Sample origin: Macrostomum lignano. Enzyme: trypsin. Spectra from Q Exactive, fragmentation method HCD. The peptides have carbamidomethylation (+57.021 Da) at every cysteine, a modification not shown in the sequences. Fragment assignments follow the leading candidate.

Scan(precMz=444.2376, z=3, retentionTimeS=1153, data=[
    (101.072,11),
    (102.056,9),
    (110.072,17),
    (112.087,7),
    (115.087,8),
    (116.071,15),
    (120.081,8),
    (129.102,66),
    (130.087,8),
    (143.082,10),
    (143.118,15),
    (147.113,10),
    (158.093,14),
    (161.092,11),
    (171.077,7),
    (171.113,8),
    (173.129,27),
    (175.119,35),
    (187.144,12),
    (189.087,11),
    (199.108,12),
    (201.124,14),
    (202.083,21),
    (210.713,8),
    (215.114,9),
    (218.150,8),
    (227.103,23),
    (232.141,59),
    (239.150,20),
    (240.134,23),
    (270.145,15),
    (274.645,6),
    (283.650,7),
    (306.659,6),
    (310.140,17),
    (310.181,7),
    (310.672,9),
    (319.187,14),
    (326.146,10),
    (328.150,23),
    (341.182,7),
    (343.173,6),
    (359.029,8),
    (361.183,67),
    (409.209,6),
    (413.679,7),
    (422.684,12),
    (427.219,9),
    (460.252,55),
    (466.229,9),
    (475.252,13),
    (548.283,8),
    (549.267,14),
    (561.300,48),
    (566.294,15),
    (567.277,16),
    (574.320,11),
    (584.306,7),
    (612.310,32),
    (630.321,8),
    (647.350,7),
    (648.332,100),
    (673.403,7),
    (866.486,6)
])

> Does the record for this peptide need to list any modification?
No, none to report.

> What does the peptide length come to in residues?
It contains 12 residues.

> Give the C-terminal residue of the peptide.
Arginine, symbol R.

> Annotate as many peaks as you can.
648.332 is y6, 361.183 is y3, 232.141 is y2, 460.252 is y4, 561.300 is y5, 175.119 is y1, 173.129 is internal TV-CO, 240.134 is b2-NH3, 227.103 is internal PE, 328.150 is internal PET, 239.150 is b2-H2O, 310.140 is internal PET-H2O, 567.277 is b5-NH3, 566.294 is b5-H2O, 158.093 is y1-NH3, 201.124 is internal TV, 199.108 is internal PE-CO, 161.092 is internal ST-CO, 101.072 is a1, 189.087 is internal ST, 102.056 is E immonium, 427.219 is internal PETV, 466.229 is b4-NH3, 215.114 is y2-NH3, 630.321 is y6-H2O, 584.306 is b5, 112.087 is R-NH3 immonium, 283.650 is b5-H2O++, 171.077 is internal ST-H2O, 343.173 is y3-H2O

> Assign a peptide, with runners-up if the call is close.
QKPETVSTVEGR
Est. probability: 99%
Other possibilities: none

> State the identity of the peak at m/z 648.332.
Peak m/z 648.332 -> y6: the last 6 residues (STVEGR), charge 1+.